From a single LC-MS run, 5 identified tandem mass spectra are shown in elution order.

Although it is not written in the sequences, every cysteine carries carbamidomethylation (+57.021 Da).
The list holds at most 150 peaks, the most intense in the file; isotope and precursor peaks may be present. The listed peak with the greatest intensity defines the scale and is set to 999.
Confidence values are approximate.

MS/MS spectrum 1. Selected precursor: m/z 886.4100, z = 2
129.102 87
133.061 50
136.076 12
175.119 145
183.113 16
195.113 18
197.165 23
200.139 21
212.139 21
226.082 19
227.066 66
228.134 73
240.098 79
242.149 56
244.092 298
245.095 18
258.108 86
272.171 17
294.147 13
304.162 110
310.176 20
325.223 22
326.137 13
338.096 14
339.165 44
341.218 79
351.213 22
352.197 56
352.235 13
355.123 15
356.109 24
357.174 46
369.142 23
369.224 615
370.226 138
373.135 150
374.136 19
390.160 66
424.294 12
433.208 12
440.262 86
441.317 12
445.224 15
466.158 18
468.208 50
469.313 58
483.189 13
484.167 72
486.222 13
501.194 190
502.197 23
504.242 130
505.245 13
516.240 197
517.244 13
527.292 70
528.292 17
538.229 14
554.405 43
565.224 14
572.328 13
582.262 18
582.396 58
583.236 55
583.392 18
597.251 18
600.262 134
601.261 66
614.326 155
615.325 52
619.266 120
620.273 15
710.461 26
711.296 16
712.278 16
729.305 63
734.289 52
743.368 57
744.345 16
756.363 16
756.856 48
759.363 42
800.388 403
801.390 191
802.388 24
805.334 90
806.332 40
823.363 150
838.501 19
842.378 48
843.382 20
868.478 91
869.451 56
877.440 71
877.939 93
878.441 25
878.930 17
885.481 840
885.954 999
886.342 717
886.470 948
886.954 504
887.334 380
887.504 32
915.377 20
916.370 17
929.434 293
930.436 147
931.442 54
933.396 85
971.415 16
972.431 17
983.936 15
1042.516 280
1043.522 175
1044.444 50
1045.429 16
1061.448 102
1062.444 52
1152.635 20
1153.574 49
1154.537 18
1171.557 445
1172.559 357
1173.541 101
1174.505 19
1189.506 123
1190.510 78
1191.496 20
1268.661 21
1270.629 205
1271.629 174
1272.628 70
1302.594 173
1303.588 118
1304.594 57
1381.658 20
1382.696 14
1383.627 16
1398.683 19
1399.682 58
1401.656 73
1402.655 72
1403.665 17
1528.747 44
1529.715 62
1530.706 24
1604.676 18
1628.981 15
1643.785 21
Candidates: {"DQEQVELEGESSAPPR selected as M+1": "90%"}
Chemical formula: C72H115N21O31
Taxon: Homo sapiens
Neutral mass: 1770.805 Da (M+1 peak)
Assignments: y3 (369.22); y11 (1171.56); y8 (800.39); y11 iso1 (1172.56); b2 (244.09); y9 (929.43); y10 (1042.52); y12 (1270.63); y8 iso1 (801.39); b4 (501.19); y10 iso1 (1043.52); y12 iso1 (1271.63); y6 (614.33); b3 (373.14); y9 iso1 (930.44); y1 (175.12); y3 iso1 (370.23); b5 (600.26); internal-QE (258.11); y4 (440.26); internal-QE-H2O (240.10); internal-QV (228.13); b4-NH3 (484.17); y5 (527.29); y12 iso2 (1272.63); b2-NH3 (227.07); b5 iso1 (601.26); b6 (729.31); y13 iso1 (1399.68); y7 (743.37); y3-NH3 (352.20); b5-NH3 (583.24); y9 iso2 (931.44); y6 iso1 (615.33); internal-EQV (357.17); internal-EQV-H2O (339.17); b3-NH3 (356.11); y8 iso2 (802.39); b4 iso1 (502.20); y3-H2O (351.21); internal-QV-CO (200.14); y13-NH3 (1381.66); b3 iso1 (374.14); b2-H2O (226.08); y13 (1398.68); y11-NH3 (1154.54); b2 iso1 (245.10); internal-PP (195.11); y5 iso1 (528.29); y2 (272.17); b6-H2O (711.30); b6-NH3 (712.28); b3-H2O (355.12); internal-EQVE (486.22)

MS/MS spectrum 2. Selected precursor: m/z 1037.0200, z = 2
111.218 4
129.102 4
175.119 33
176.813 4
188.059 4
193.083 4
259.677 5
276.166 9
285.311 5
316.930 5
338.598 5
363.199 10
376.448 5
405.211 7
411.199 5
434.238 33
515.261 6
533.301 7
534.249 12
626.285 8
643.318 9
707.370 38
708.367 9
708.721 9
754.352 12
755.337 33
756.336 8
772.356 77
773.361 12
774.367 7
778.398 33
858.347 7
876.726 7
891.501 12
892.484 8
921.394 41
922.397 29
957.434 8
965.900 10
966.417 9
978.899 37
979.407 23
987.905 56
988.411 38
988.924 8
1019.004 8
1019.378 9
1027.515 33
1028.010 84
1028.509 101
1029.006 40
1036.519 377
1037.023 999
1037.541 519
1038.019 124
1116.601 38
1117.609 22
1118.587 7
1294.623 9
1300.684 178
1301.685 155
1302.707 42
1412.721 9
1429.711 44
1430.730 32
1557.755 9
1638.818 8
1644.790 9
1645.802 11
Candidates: {"KANNSQEPSPQLASSVASTR selected as M+1": "90%"}
Chemical formula: C84H142N28O33
Taxon: Homo sapiens
Neutral mass: 2072.025 Da (M+1 peak)
Assignments: parent++ iso1 (1037.02); parent++ (1036.52); y13 (1300.68); y13 iso1 (1301.69); parent-NH3++ iso1 (1028.51); parent-NH3++ (1028.01); b7 (772.36); y14 (1429.71); parent-NH3++ iso2 (1029.01); y11 (1116.60); y7 (707.37); parent-H2O++ (1027.52); b7-NH3 (755.34); y4 (434.24); y8 (778.40); y1 (175.12); y11 iso1 (1117.61); b7-H2O (754.35); y9 (891.50); b7 iso1 (773.36); y16 iso1 (1645.80); y3 (363.20); y14-NH3 (1412.72); b6 (643.32); y2 (276.17); y7 iso1 (708.37); b12 (1294.62); y16 (1644.79); b6-NH3 (626.29); b7-NH3 iso1 (756.34); b16 (1638.82); b7 iso2 (774.37); y5 (533.30); b5 (515.26); b4-NH3 (411.20)

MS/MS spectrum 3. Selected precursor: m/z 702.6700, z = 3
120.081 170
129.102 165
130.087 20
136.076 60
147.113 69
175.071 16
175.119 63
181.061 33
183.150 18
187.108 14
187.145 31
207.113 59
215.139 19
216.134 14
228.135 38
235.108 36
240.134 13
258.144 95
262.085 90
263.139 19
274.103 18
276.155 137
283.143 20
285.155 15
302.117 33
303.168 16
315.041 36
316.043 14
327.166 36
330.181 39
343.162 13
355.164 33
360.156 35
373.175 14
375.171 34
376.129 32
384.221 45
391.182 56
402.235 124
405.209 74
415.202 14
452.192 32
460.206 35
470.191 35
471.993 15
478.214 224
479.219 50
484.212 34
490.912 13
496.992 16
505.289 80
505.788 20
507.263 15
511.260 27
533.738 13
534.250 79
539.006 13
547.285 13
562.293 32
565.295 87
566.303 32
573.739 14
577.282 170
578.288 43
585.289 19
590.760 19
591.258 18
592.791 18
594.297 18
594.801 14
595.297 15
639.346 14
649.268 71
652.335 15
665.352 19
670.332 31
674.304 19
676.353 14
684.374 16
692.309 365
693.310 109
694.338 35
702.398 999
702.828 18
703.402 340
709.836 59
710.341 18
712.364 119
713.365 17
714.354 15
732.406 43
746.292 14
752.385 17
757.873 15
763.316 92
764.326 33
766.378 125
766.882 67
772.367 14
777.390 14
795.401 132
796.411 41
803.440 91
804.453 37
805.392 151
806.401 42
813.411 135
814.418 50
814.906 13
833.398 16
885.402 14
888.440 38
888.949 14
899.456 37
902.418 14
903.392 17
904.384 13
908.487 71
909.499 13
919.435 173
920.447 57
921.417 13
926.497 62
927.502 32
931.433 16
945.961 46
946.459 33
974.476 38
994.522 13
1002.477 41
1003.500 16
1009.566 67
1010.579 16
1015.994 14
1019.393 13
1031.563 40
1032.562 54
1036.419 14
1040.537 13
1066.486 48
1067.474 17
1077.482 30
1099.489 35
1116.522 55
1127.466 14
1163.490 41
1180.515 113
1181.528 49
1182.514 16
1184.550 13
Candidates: {"SSKVYFTINM[+15.9949]NLDVSDEK": "99%"}
Chemical formula: C91H144N22O33S
Precursor mass error: -5.0 ppm
Taxon: Homo sapiens
Neutral mass: 2104.988 Da
Assignments: y6 (692.31); y4 (478.21); y8 (919.44); y5 (577.28); F immonium (120.08); y1-H2O (129.10); y7 (805.39); y2 (276.16); b7 (813.41); b7-H2O (795.40); b4 (402.24); b6 (712.36); y10 (1180.52); y6 iso1 (693.31); y2-H2O (258.14); internal-NM[+15.9949] (262.09); b5 (565.30); b8-H2O (908.49); y1 (147.11); b8 (926.50); Y immonium (136.08); y3 (391.18); y10-CH4SO (1116.52); y4 iso1 (479.22); b7 iso1 (814.42); y10 iso1 (1181.53); b4-H2O (384.22); y5 iso1 (578.29); y7 iso1 (806.40); b7-H2O iso1 (796.41); y10-NH3 (1163.49); y9-CH4SO (1002.48); internal-IN (228.14); y4-H2O (460.21); internal-INM[+15.9949] (375.17); b8 iso1 (927.50); internal-NM[+15.9949]N (376.13); b5 iso1 (566.30); internal-TI-CO (187.15); y1-NH3 (130.09); y10++ (590.76); internal-VY (263.14); b10-H2O++ (585.29); y6-H2O (674.30); internal-TI (215.14); b10++ (594.30); y10++ iso1 (591.26); b6 iso1 (713.37); b3 (303.17); b2 (175.07); a6 (684.37); b10++ iso2 (595.30); b3-H2O (285.16); internal-VS (187.11); y3-H2O (373.18); internal-SK (216.13); b10++ iso1 (594.80); y15++ (902.42); b5-H2O (547.29); y9++ (533.74); b14++ (814.91); b9 (1040.54); internal-NLD (343.16)

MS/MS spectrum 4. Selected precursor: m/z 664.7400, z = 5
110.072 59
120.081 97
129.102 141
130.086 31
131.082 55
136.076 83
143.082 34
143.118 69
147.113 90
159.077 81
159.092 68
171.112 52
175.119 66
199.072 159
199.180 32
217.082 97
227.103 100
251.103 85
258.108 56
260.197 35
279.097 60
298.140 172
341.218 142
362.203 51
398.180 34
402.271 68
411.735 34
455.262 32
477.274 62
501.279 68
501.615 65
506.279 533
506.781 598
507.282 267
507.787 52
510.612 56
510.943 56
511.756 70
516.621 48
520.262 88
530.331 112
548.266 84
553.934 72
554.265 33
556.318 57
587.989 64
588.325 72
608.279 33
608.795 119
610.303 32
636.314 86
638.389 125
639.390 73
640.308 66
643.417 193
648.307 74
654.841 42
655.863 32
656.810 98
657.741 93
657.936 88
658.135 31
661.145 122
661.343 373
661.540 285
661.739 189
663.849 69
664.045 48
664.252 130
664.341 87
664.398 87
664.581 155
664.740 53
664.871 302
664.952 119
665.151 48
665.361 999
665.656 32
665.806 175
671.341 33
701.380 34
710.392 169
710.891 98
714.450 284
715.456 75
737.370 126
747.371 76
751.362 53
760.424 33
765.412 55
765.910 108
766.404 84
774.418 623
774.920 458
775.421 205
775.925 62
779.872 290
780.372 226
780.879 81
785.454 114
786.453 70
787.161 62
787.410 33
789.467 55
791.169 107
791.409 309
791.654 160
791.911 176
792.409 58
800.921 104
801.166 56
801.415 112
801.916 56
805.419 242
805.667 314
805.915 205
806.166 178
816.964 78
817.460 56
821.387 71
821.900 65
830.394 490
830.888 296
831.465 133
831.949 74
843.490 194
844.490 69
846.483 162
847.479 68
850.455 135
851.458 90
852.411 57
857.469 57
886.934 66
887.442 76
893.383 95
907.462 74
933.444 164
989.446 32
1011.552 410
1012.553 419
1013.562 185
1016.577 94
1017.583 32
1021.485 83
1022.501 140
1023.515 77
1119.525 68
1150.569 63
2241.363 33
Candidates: {"TGTTQSRSFRILAQITGTEHLKESEADNTK": "90%"}
Chemical formula: C139H231N43O51
Precursor mass error: -5.1 ppm
Taxon: Homo sapiens
Neutral mass: 3318.664 Da
Assignments: b14++ (774.42); y15++ (830.39); b14++ iso1 (774.92); parent-NH3^5 (661.34); y15++ iso1 (830.89); y14++ (779.87); parent-NH3^5 iso1 (661.54); y14++ iso1 (780.37); b14++ iso2 (775.42); parent-NH3^5 iso2 (661.74); b13++ (710.39); y1-H2O (129.10); parent-H2O^5 (661.15); b14-NH3++ (765.91); b13++ iso1 (710.89); F immonium (120.08); y8 (893.38); y1 (147.11); y11++ (636.31); y5 (548.27); y9 (1021.49); y14++ iso2 (780.88); b2 (159.08); y16++ iso1 (887.44); y15+++ (553.93); b16+++ iso1 (588.33); y15-H2O++ (821.39); y16++ (886.93); b16+++ (587.99); b14++ iso3 (775.93); H immonium (110.07); a2 (131.08); b14-H2O++ (765.41); parent^5 (664.74); y13++ (751.36); y3 (362.20); b14+++ (516.62); b13-H2O++ (701.38); y15+++ iso1 (554.27); y1-NH3 (130.09)

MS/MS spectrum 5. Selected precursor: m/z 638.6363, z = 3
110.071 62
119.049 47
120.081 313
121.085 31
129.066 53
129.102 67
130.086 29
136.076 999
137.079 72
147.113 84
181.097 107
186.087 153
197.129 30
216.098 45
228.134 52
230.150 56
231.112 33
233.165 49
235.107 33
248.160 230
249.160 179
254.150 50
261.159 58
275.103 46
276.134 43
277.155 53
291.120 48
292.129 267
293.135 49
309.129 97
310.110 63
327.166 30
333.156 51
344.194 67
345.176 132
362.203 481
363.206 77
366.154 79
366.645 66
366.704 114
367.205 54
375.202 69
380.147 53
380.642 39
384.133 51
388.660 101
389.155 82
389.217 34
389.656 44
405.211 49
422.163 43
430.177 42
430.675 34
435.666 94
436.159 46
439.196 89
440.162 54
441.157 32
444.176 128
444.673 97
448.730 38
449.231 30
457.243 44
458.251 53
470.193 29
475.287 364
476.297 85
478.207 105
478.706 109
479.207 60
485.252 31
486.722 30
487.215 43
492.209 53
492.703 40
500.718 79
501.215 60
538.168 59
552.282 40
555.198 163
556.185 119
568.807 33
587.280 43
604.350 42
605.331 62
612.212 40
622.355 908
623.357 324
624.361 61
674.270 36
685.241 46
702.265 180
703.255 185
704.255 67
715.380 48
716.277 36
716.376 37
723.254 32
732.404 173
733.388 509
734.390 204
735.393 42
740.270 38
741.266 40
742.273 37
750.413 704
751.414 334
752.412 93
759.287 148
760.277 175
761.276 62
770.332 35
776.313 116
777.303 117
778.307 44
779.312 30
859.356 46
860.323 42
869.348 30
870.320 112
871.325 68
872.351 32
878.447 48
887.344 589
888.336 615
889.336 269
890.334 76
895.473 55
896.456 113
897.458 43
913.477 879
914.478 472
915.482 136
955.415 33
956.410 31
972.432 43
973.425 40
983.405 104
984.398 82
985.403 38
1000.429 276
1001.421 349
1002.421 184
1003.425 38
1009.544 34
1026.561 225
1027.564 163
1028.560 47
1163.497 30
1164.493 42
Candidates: {"GNHMDFGQLYQFLNTK selected as M+1": "90%"}
Chemical formula: C86H125N23O25S
Taxon: Homo sapiens
Neutral mass: 1912.887 Da (M+1 peak)
Assignments: Y immonium (136.08); y5 (622.36); y7 (913.48); y6 (750.41); b8 (887.34); y6-NH3 (733.39); y3 (362.20); y7 iso1 (914.48); y4 (475.29); y6 iso1 (751.41); y5 iso1 (623.36); F immonium (120.08); b9 (1000.43); internal-YQ (292.13); y2 (248.16); y8 (1026.56); y6-NH3 iso1 (734.39); b6 (702.27); internal-LY-CO (249.16); y6-H2O (732.40); y8 iso1 (1027.56); b5 (555.20); internal-GQ (186.09); b7 (759.29); y7 iso2 (915.48); y3-NH3 (345.18); b8++ (444.18); y6-H2O++ (366.70); y7-NH3 (896.46); b8-NH3 (870.32); b9-NH3 (983.41); b3 (309.13); b8-NH3++ (435.67); y6 iso2 (752.41); internal-YQF (439.20); y1 (147.11); b9++ (500.72); y3 iso1 (363.21); Y immonium iso1 (137.08); internal-FLN (375.20); b8-NH3 iso1 (871.33); y3-H2O (344.19); y1-H2O (129.10); H immonium (110.07); y5-NH3 (605.33); y5 iso2 (624.36); b9++ iso1 (501.22); b5-NH3 (538.17); internal-FL (261.16); y2-H2O (230.15); y7-H2O (895.47); y6-H2O++ iso1 (367.21); internal-LY (277.16); b7++ (380.15); b9-NH3++ (492.21); internal-LN (228.13); internal-FGQ (333.16); internal-HMD (384.13); internal-QLY (405.21); internal-YQ iso1 (293.14); internal-FL-CO (233.17); b3-H2O (291.12); y8 iso2 (1028.56); b6-NH3 (685.24); a8 (859.36); internal-NT (216.10); y7++ (457.24); y7-NH3 iso1 (897.46); internal-QF (276.13); a9 (972.43); b4-H2O (422.16); y6-NH3 iso2 (735.39); y5-H2O (604.35); b10 iso1 (1164.49); internal-LYQF (552.28); y7-NH3++ (448.73); a6 (674.27); internal-QFL (389.22); y9-H2O++ (568.81); F immonium iso1 (121.09); y7-NH3++ iso1 (449.23); b10 (1163.50); y1-NH3 (130.09)

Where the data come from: The sample was prepared from Homo sapiens. Enzyme: trypsin. MS2 fragmentation method: HCD.